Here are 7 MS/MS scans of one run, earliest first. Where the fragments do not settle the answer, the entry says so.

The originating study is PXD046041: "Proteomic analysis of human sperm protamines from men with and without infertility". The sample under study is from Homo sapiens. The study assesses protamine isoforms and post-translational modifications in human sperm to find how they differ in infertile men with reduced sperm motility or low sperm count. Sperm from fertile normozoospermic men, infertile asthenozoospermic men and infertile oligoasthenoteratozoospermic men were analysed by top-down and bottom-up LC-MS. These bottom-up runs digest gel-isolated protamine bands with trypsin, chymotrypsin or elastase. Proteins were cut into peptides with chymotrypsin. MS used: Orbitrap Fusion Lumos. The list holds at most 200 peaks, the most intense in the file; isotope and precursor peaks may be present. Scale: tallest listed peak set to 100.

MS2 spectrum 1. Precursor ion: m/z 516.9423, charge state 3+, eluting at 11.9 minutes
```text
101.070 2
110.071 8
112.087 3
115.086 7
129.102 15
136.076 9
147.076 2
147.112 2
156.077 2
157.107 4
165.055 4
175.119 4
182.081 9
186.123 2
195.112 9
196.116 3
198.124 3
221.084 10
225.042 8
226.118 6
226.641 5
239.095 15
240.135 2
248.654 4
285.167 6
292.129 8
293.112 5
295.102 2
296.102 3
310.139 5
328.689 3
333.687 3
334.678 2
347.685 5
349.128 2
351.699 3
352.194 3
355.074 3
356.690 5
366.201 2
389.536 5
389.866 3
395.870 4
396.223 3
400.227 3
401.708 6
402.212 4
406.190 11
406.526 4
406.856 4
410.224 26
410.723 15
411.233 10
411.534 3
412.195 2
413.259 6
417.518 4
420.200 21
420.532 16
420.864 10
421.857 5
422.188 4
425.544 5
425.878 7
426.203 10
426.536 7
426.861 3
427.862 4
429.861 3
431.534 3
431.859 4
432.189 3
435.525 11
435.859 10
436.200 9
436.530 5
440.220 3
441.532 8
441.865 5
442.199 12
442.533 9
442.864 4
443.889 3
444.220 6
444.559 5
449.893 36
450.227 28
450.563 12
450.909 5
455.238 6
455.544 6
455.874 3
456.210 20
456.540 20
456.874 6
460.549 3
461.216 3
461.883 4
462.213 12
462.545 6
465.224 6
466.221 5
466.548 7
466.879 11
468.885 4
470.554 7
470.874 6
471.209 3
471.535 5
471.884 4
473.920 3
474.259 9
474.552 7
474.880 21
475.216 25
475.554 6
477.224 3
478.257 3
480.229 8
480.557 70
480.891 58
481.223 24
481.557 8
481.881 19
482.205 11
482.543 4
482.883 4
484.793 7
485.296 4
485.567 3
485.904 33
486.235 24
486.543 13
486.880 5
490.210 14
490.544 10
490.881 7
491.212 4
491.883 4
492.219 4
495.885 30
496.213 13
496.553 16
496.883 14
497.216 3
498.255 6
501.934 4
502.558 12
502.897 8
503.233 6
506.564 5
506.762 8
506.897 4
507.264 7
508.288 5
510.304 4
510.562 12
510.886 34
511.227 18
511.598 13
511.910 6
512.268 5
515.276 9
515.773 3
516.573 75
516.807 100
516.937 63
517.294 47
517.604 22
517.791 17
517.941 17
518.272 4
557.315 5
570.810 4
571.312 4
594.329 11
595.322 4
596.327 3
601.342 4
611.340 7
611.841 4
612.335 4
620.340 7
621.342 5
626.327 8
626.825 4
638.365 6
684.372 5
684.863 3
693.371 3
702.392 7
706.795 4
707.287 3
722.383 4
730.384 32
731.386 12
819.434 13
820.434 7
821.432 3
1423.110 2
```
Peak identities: 730.384 = b6, 410.224 = y7²⁺, 410.723 = y7²⁺ M+1, 819.434 = y7, 731.386 = b6 M+1, 594.329 = y5, 182.081 = y1, 136.076 = imm. Y, 292.129 = y2-H2O, 506.762 = b9²⁺, 507.264 = b9²⁺ M+1, 620.340 = b11²⁺, 702.392 = a6, 820.434 = y7 M+1, 611.340 = b11-H2O²⁺, 285.167 = b2, 498.255 = b9-NH3²⁺, 413.259 = b3, 401.708 = y7-NH3²⁺, 293.112 = y2-NH3, 684.372 = b12²⁺, 356.690 = b6-H2O²⁺, 310.139 = y2, 402.212 = y7-NH3²⁺ M+1, 570.810 = b10²⁺, 722.383 = y6, 601.342 = b5, 611.841 = b11-H2O²⁺ M+1, 571.312 = b10²⁺ M+1, 248.654 = b4-H2O²⁺, 478.257 = b8²⁺, 112.087 = imm. R-NH3, 821.432 = y7 M+2, 101.070 = imm. Q
Matches:
  RQKTSEPQGKVQY	0.99
Modified residues: none
Calculated monoisotopic mass: 1547.8056 Da
Order not fixed by the main ion series: R1-Q2, T4-S5

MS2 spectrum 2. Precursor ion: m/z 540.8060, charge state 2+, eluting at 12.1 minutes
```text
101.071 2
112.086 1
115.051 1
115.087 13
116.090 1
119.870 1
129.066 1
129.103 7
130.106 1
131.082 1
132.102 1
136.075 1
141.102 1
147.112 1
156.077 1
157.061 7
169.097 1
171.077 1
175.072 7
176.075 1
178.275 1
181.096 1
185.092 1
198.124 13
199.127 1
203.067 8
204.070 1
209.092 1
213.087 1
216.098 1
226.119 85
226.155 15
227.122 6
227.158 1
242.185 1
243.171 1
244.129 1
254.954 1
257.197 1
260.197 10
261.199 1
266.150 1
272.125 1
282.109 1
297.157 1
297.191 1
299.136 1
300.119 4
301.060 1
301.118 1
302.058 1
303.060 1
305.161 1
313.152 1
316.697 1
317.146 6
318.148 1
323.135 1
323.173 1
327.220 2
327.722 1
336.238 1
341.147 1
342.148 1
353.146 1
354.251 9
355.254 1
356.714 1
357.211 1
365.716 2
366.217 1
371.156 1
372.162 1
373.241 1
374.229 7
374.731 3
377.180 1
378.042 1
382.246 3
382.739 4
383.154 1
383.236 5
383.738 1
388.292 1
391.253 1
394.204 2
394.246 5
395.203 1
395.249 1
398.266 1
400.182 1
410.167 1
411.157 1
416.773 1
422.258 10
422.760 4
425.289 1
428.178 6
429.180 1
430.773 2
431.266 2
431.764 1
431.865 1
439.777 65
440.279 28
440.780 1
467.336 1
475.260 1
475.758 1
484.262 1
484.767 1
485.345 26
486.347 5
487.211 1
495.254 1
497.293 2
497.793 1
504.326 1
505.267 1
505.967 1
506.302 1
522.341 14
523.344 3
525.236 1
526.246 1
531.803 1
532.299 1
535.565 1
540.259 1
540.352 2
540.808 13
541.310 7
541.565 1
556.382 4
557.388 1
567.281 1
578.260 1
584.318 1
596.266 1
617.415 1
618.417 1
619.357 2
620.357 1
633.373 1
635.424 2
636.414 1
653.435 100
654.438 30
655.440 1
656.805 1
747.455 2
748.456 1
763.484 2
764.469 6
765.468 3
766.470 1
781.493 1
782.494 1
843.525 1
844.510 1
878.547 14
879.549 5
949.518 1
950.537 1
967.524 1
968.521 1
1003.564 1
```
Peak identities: 653.435 = y6, 226.119 = internal PQ, 439.777 = y8²⁺, 654.438 = y6 M+1, 440.279 = y8²⁺ M+1, 485.345 = y4, 226.155 = internal PK, 878.547 = y8, 522.341 = internal PAPKK, 198.124 = internal PQ-CO, 540.808 = precursor²⁺, 260.197 = y2, 354.251 = internal PKK, 203.067 = b2, 541.310 = precursor²⁺ M+1, 175.072 = a2, 227.122 = internal PQ M+1, 428.178 = b4, 764.469 = y7-NH3, 486.347 = y4 M+1, 879.549 = y8 M+1, 394.246 = internal PAPK, 382.739 = y7-NH3²⁺, 300.119 = b3, 556.382 = y5, 523.344 = internal PAPKK M+1, 765.468 = y7-NH3 M+1, 619.357 = internal PQPAPK, 497.293 = y9²⁺, 327.220 = y6²⁺, 431.266 = y8-NH3²⁺, 101.071 = imm. Q, 410.167 = b4-H2O, 596.266 = b6, 388.292 = y3, 636.414 = y6-NH3, 341.147 = internal DPQ, 400.182 = a4, 355.254 = internal PKK M+1, 297.191 = internal APK, 169.097 = internal PA, 132.102 = y1, 497.793 = y9²⁺ M+1, 227.158 = internal PK M+1, 781.493 = y7, 531.803 = precursor-H2O²⁺, 199.127 = internal PQ-CO M+1, 243.171 = y2-NH3, 257.197 = internal KK, 261.199 = y2 M+1, 429.180 = b4 M+1, 557.388 = y5 M+1, 525.236 = b5, 425.289 = internal APKK, 395.249 = internal PAPK M+1, 467.336 = y4-H2O, 431.764 = y8-NH3²⁺ M+1, 949.518 = b9, 391.253 = y7²⁺, 440.780 = y8²⁺ M+2, 266.150 = internal PAP, 185.092 = internal DP-CO, 655.440 = y6 M+2, 282.109 = b3-H2O, 327.722 = y6²⁺ M+1, 766.470 = y7-NH3 M+2, 213.087 = internal DP, 141.102 = internal PA-CO, 297.157 = internal QPA, 204.070 = b2 M+1, 323.173 = internal PQP, 578.260 = b6-H2O, 620.357 = internal PQPAPK M+1, 475.260 = b9²⁺, 782.494 = y7 M+1, 475.758 = b9²⁺ M+1, 272.125 = a3, 242.185 = y2-H2O, 342.148 = internal DPQ M+1, 176.075 = a2 M+1
Matches:
  SDPQPAPKKL	0.99
Modified residues: none
Calculated monoisotopic mass: 1079.5975 Da
Order not fixed by the main ion series: none

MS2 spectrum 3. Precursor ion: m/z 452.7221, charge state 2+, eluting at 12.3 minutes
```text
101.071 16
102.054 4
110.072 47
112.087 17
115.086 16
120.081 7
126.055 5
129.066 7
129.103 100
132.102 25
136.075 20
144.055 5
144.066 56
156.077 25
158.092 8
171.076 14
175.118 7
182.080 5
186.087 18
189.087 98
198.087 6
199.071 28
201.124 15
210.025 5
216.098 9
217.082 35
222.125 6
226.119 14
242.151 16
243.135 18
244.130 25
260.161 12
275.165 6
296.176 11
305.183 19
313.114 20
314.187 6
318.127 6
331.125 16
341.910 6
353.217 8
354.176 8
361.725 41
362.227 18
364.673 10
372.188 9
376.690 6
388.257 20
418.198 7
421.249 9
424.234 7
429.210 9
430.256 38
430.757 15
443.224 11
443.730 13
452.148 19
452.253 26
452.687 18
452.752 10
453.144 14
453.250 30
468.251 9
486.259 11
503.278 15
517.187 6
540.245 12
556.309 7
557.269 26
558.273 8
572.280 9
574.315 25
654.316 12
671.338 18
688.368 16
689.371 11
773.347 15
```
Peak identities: 189.087 = a2, 217.082 = b2, 199.071 = b2-H2O, 132.102 = y1, 574.315 = y5, 313.114 = b3-H2O, 388.257 = y3, 243.135 = y2-NH3, 671.338 = y6-NH3, 688.368 = y6, 101.071 = imm. Q, 242.151 = y2-H2O, 331.125 = b3, 503.278 = y4, 773.347 = b7, 260.161 = y2, 443.224 = internal ADKQ, 486.259 = y4-NH3, 689.371 = y6 M+1, 372.188 = internal DKQ, 429.210 = internal NADK, 556.309 = y5-H2O, 517.187 = b5
Matches:
  DTNADKQL	0.98
Modified residues: none
Calculated monoisotopic mass: 903.4298 Da
Order not fixed by the main ion series: D1-T2

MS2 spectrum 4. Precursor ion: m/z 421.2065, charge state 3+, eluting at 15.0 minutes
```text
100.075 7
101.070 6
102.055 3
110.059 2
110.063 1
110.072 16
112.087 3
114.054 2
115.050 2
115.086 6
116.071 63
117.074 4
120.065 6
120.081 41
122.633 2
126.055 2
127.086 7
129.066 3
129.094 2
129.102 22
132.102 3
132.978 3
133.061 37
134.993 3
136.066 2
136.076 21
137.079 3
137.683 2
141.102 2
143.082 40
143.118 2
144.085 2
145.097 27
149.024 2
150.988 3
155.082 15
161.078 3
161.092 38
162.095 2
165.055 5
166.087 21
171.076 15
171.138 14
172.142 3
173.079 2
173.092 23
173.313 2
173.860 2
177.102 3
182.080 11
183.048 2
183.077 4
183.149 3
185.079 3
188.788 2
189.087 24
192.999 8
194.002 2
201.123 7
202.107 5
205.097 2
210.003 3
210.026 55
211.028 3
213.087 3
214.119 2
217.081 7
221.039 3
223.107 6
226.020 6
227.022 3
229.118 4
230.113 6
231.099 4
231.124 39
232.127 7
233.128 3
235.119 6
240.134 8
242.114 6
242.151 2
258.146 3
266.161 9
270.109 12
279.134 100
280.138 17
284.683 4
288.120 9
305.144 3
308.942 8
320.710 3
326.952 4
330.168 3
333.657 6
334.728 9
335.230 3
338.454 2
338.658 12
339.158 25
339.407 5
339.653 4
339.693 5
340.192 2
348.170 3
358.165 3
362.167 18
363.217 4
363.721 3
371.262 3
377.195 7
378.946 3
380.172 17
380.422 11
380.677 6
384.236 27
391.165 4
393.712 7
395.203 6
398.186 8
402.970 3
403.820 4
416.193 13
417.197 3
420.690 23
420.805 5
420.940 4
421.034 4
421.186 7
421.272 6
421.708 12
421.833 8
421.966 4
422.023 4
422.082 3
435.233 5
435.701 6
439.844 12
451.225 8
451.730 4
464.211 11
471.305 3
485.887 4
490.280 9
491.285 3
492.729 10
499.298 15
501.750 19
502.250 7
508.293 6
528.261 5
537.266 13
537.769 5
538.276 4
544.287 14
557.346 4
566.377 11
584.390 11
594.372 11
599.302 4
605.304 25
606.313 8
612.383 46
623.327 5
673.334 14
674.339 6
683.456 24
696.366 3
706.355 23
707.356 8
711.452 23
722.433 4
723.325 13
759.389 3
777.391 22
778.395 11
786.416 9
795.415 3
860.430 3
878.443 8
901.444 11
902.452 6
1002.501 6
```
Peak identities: 279.134 = y2, 161.092 = a2, 189.087 = b2, 136.076 = imm. Y, 501.750 = y8²⁺, 280.138 = y2 M+1, 110.072 = imm. H, 171.076 = b2-H2O, 673.334 = y5, 544.287 = y4, 416.193 = y3, 537.266 = y9²⁺, 270.109 = internal ATD-H2O, 901.444 = y7, 182.080 = y1, 288.120 = internal ATD, 786.416 = y6, 451.225 = y7²⁺, 398.186 = y3-H2O, 377.195 = internal EKH-H2O, 393.712 = y6²⁺, 502.250 = y8²⁺ M+1, 902.452 = y7 M+1, 242.114 = b3-H2O, 395.203 = internal EKH, 674.339 = y5 M+1, 528.261 = y9-H2O²⁺, 537.769 = y9²⁺ M+1, 451.730 = y7²⁺ M+1, 538.276 = y9²⁺ M+2, 363.217 = internal KHP, 102.055 = imm. E, 417.197 = y3 M+1, 330.168 = internal TDL, 137.079 = imm. Y M+1, 162.095 = a2 M+1
Matches:
  STATDLEKHPY	0.99
Modified residues: none
Calculated monoisotopic mass: 1260.5986 Da
Order not fixed by the main ion series: S1-T2

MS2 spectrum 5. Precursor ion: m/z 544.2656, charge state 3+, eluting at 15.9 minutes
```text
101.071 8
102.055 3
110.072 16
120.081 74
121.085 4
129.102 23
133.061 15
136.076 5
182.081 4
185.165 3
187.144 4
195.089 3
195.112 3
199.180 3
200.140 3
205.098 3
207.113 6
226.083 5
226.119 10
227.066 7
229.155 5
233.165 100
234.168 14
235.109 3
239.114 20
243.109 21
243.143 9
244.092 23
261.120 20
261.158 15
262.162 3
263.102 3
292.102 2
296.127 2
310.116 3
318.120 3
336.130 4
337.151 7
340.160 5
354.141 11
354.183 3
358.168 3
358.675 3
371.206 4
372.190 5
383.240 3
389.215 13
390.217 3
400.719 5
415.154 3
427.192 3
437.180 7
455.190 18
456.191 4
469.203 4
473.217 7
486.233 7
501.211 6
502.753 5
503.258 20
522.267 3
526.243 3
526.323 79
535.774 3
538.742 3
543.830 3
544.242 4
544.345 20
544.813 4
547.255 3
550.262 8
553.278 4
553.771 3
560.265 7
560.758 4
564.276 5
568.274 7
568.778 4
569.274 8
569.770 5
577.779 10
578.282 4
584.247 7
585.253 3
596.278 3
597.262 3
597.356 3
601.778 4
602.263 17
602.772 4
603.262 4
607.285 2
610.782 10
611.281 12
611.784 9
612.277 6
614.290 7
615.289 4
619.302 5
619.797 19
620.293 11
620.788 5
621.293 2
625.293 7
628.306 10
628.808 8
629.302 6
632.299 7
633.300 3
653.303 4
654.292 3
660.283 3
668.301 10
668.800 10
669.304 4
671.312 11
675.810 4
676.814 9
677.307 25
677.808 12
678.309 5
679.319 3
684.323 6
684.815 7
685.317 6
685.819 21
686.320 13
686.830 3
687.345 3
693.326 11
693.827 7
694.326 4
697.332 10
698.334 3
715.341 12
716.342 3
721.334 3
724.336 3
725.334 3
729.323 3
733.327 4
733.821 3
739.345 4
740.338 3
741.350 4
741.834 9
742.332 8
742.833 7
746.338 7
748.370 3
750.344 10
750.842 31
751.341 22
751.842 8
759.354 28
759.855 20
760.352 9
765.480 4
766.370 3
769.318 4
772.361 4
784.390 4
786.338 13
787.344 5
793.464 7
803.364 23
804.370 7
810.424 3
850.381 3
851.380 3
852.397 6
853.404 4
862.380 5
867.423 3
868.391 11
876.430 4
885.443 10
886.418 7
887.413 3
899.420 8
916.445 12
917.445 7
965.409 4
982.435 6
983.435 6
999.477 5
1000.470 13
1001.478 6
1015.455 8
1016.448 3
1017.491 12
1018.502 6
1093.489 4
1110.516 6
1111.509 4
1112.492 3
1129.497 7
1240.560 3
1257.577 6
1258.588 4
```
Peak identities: 233.165 = a2, 120.081 = imm. F, 750.842 = y13-NH3²⁺, 759.354 = y13²⁺, 677.307 = y12-NH3²⁺, 244.092 = y2-NH3, 803.364 = y7, 751.341 = y13-NH3²⁺ M+1, 243.109 = y2-H2O, 685.819 = y12²⁺, 239.114 = internal TH, 503.258 = y4, 759.855 = y13²⁺ M+1, 261.120 = y2, 619.797 = y11-NH3²⁺, 455.190 = internal DTHT, 110.072 = imm. H, 133.061 = y1, 261.158 = b2, 234.168 = a2 M+1, 389.215 = y3, 1000.470 = y9-NH3, 686.320 = y12²⁺ M+1, 786.338 = y7-NH3, 916.445 = y8, 677.808 = y12-NH3²⁺ M+1, 1017.491 = y9, 715.341 = b6, 354.141 = internal DTH, 620.293 = y11-NH3²⁺ M+1, 577.779 = y10²⁺, 885.443 = b8, 750.344 = y13-H2O²⁺, 697.332 = b6-H2O, 628.306 = y11²⁺, 243.143 = internal NK, 760.352 = y13²⁺ M+2, 676.814 = y12-H2O²⁺, 628.808 = y11²⁺ M+1, 569.274 = y10-NH3²⁺, 101.071 = imm. Q, 899.420 = y8-NH3, 751.842 = y13-NH3²⁺ M+2, 632.299 = y5, 486.233 = y4-NH3, 614.290 = b5, 746.338 = y6, 917.445 = y8 M+1, 804.370 = y7 M+1, 1018.502 = y9 M+1, 1110.516 = b10-H2O, 1001.478 = y9-NH3 M+1, 501.211 = internal FDTH, 340.160 = internal THT, 999.477 = b9, 678.309 = y12-NH3²⁺ M+2, 619.302 = y11-H2O²⁺, 372.190 = y3-NH3, 787.344 = y7-NH3 M+1, 578.282 = y10²⁺ M+1, 741.350 = b13-NH3²⁺, 336.130 = internal DTH-H2O, 456.191 = internal DTHT M+1, 371.206 = y3-H2O, 615.289 = b5 M+1, 121.085 = imm. F M+1, 729.323 = y6-NH3, 867.423 = b8-H2O, 415.154 = internal GNEN, 596.278 = b5-H2O, 262.162 = b2 M+1, 195.112 = y3²⁺, 716.342 = b6 M+1, 687.345 = a6, 358.168 = b6²⁺, 698.334 = b6-H2O M+1, 235.109 = internal FD-CO, 102.055 = imm. E, 810.424 = b7-H2O, 263.102 = internal FD, 633.300 = y5 M+1, 390.217 = y3 M+1
Matches:
  LFDTHTLGNENKQN	0.99
Modified residues: none
Calculated monoisotopic mass: 1629.7747 Da
Order not fixed by the main ion series: none

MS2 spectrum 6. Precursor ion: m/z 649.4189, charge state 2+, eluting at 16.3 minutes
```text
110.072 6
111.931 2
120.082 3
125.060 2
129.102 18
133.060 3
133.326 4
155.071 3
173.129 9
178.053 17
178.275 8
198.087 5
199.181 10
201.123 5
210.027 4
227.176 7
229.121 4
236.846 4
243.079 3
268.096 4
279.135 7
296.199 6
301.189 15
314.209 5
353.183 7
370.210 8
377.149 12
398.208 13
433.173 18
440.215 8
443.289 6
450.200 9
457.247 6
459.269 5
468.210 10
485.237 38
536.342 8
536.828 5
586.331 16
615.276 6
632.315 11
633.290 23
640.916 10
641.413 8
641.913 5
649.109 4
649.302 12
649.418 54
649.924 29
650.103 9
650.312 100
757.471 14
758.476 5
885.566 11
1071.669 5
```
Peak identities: no assignments
Matches: unidentified

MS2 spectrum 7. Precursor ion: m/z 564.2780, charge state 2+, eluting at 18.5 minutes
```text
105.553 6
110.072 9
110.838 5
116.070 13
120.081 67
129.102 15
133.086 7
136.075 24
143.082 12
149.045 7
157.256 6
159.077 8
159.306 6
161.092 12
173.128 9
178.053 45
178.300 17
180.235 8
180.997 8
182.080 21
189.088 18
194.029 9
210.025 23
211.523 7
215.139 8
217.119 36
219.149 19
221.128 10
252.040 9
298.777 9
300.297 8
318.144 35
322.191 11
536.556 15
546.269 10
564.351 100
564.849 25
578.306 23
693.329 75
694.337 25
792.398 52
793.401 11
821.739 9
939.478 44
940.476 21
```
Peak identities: 693.329 = y5, 120.081 = imm. F, 792.398 = y6, 939.478 = y7, 318.144 = b3-H2O, 694.337 = y5 M+1, 578.306 = y4, 940.476 = y7 M+1, 189.088 = b2, 161.092 = a2, 793.401 = y6 M+1, 322.191 = y2
Matches:
  STFVDQQRF	0.95
Modified residues: none
Calculated monoisotopic mass: 1126.5407 Da
Order not fixed by the main ion series: S1-T2, R8-F9